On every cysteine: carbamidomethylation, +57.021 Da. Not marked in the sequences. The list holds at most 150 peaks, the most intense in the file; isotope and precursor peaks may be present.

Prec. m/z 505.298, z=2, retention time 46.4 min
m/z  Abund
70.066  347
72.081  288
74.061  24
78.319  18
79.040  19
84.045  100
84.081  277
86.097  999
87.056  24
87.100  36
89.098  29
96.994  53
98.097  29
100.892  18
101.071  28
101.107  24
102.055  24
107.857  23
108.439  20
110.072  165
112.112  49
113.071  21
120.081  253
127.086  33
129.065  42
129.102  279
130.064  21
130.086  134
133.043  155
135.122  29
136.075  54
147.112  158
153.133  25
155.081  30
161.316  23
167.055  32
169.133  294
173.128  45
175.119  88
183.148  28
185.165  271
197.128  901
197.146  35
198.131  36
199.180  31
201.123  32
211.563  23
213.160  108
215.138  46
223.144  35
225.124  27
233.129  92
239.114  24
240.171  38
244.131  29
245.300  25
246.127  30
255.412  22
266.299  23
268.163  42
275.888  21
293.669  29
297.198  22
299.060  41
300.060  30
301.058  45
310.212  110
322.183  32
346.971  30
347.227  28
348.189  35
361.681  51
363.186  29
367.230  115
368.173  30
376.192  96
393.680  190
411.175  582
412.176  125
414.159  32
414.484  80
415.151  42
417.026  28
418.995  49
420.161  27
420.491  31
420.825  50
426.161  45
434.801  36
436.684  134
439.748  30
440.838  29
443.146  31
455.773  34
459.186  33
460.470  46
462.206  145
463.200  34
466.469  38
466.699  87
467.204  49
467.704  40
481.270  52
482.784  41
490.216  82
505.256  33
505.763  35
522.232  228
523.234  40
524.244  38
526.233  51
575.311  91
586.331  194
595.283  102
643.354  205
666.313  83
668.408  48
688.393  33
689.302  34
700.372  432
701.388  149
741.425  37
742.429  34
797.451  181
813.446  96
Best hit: [Delta:H(2)C(2)]-LGLGGPIGSGR
How sure: 85%
Mods: an acetaldehyde adduct on the N-terminus | Monoisotopic mass: 1008.5716 Da | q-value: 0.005 | Protein match: Epimerase family protein SDR39U1 (Sdr39u1, Q5M8N4) | Residues: 177-187
Annotation: 86.097: immonium L/I, 197.128: b2, 700.372: y8, 70.066: immonium P, 169.133: a2, 643.354: y7, 586.331: y6, 367.230: b4, 310.212: b3, 376.192: y4, 813.446: y9, 175.119: y1, 112.112: a1, 268.163: internal GPI, 198.131: b2 isotope, 87.100: immonium L/I isotope, 322.183: y7^2, 293.669: y6^2

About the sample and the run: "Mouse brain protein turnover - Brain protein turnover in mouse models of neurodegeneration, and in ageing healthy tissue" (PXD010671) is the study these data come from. Species sampled: Mus musculus. Sample conditions: medium: heavy lysine (13C6-lysine) diet. Proteolysis was carried out with trypsin. Acquisition: HCD on Q Exactive.